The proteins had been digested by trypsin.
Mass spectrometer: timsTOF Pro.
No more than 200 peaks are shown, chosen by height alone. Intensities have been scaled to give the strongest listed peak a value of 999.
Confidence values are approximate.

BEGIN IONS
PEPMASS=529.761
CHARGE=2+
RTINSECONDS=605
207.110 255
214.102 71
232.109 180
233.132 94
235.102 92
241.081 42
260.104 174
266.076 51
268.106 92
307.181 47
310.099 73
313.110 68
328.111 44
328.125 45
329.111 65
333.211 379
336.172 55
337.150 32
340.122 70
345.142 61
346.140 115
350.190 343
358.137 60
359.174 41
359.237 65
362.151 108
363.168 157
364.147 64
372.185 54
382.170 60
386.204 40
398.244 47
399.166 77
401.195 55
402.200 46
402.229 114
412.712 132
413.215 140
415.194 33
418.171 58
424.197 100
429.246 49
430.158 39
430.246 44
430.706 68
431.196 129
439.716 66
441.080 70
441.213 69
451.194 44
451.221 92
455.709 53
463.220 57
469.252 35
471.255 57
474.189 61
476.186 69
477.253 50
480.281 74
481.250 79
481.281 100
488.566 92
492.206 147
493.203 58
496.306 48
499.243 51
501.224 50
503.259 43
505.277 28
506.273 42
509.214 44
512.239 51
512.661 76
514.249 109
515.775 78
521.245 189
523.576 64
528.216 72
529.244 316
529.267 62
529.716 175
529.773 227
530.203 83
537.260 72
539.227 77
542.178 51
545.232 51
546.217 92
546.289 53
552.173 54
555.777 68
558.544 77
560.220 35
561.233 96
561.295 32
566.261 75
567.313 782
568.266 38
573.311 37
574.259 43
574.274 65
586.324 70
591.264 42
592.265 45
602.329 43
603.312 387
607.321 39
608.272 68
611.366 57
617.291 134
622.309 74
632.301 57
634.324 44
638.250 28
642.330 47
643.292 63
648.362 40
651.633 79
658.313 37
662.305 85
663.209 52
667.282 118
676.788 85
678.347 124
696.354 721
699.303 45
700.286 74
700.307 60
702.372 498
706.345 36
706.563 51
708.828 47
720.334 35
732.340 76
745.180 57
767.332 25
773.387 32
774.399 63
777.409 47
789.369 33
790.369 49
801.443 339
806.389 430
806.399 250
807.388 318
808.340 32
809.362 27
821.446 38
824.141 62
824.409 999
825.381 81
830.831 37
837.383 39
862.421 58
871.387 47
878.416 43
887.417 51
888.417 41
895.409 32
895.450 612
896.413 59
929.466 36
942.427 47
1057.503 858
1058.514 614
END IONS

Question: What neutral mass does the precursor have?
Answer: Evaluating 2 × (m/z − 1.00728) gives 1057.507 Da.

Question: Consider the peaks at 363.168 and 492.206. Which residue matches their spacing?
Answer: The spacing of 129.038 matches glutamate (E), whose residue mass is 129.043.

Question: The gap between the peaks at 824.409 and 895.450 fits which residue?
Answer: The interval measures 71.041 and matches alanine (A), residue mass 71.037.

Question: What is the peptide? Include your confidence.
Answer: YAQESFVSK
Posterior probability: 99%

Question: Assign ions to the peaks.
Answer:
- y3, 333.211
- y4, 480.281
- y5, 567.313
- y6, 696.354
- y7, 824.409
- y7++, 412.712
- y8, 895.450
- b3, 363.168
- b4, 492.206
- b7, 825.381
- y6-H2O, 678.347
- y7-H2O, 806.399
- y8-NH3, 878.416
- y8-NH3++, 439.716
- b3-NH3, 346.140
- b4-H2O, 474.189
- b5-H2O, 561.233
- b7-NH3, 808.340
- a2, 207.110
- precursor-NH3++, 521.245
- precursor, 1058.514
- internal QES, 345.142
- internal ESF, 364.147
- internal ESFV, 463.220
- y7++ isotope, 413.215

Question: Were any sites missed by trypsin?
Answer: No missed cleavages.

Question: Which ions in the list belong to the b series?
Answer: b3, b4 and b7.

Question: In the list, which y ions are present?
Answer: y3, y4, y5, y6, y7 and y8.